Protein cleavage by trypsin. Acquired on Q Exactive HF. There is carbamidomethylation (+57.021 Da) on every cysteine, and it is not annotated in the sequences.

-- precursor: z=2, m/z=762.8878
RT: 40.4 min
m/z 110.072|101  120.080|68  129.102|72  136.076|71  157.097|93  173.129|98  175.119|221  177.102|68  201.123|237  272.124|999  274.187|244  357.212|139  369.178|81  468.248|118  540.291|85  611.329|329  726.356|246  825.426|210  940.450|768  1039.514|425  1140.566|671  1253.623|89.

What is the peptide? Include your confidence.
1. VGDLTVDVDAHEVR | very high, 99%

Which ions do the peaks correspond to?
175.119: y1, 274.187: y2, 540.291: y4, 611.329: y5, 726.356: y6, 825.426: y7, 940.450: y8, 1039.514: y9, 1140.566: y10, 157.097: b2, 272.124: b3, 468.248: b5-H2O, 129.102: a2, 173.129: int TV-CO, 201.123: int TV, 110.072: immonium H